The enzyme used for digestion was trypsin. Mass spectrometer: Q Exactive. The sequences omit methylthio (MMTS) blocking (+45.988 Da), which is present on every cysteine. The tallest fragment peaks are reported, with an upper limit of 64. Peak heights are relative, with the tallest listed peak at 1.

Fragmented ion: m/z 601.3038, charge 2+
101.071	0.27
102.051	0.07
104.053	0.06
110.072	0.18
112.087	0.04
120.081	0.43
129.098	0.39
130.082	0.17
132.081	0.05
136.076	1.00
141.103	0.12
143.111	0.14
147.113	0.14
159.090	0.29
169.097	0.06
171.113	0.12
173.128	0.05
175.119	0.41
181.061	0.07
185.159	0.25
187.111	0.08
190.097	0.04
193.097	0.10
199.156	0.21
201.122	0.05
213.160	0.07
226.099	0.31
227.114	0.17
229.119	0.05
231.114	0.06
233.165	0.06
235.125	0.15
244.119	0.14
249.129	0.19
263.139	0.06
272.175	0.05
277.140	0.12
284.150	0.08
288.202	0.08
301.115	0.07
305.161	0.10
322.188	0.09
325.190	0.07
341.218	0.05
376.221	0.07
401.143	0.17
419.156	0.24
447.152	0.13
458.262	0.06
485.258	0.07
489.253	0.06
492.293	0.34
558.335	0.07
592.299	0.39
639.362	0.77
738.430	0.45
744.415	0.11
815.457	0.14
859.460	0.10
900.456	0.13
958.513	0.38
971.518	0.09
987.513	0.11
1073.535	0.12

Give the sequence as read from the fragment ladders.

With a charge of 2+, the precursor at m/z 601.3038 amounts to 1200.593 Da as a neutral molecule.

y series, read from the C-terminus, starting from water plus a proton (19.018):
y1 175.119: +156.101 = R
y2 322.188: +147.069 = F
y4 492.293: +170.105 = a mass that would fit A + V, or G + L/I
y5 639.362: +147.069 = F
y6 738.430: +99.068 = V
y8 958.513: +220.083 = a mass that would fit G + Y
y9 1073.535: +115.022 = D
Going from the last y ion to the whole peptide (MH+): 128.07 = Q

Result: QD(220.083 Da)VF(170.105 Da)FR, incomplete where a mass is shown.

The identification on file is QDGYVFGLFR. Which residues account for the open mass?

220.083 = GY (calculated 220.085)
170.105 = GL (calculated 170.106)
Its calculated mass is 1200.593 Da, and the precursor gives 1200.593.

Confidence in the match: near certain
Annotated peaks:
| m/z | ion |
|---|---|
| 101.071 | a1+ |
| 112.087 | immonium R-NH3 |
| 120.081 | immonium F |
| 136.076 | immonium Y |
| 171.113 | internal GL |
| 175.119 | y1+ |
| 263.139 | internal YV |
| 301.115 | b3+ |
| 305.161 | y2-NH3+ |
| 322.188 | y2+ |
| 447.152 | b4-NH3+ |
| 492.293 | y4+ |
| 592.299 | prec-H2O++ |
| 639.362 | y5+ |
| 738.430 | y6+ |
| 958.513 | y8+ |
| 1073.535 | y9+ |